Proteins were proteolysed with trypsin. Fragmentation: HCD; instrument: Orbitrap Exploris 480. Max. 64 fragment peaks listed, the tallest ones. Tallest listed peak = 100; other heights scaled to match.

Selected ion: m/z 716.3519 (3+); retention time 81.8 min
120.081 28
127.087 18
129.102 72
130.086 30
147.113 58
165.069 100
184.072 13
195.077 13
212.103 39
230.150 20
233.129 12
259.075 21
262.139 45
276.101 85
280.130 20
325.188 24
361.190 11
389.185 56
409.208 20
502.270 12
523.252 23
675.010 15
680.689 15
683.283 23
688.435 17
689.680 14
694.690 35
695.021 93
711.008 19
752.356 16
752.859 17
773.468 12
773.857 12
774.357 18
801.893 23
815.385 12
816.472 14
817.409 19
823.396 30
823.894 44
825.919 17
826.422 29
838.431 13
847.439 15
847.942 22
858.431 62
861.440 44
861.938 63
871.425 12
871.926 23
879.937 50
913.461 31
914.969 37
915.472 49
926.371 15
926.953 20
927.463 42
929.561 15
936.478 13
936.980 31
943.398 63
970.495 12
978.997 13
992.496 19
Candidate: M[+15.9949]QILVERFK[+43.0058]PYC[+57.0215]NFDK - likely
Precursor neutral mass: 2146.034 Da
Fragment assignments:
m/z 120.08: imm F
m/z 129.10: y1-H2O
m/z 130.09: y1-NH3
m/z 147.11: y1
m/z 212.10: b2-CH4SO
m/z 259.08: b2-NH3
m/z 262.14: y2
m/z 276.10: b2
m/z 325.19: b3-CH4SO
m/z 361.19: a3
m/z 389.19: b3
m/z 409.21: y3
m/z 502.27: b4
m/z 523.25: y4
m/z 683.28: y5
m/z 695.02: precursor-CH4SO³⁺
m/z 773.86: y11²⁺
m/z 774.36: y11²⁺ M+1
m/z 823.40: y12²⁺
m/z 823.89: y12²⁺ M+1
m/z 871.43: y13-NH3²⁺
m/z 871.93: y13-NH3²⁺ M+1
m/z 879.94: y13²⁺
m/z 926.37: y7-NH3
m/z 936.48: y14²⁺
m/z 943.40: y7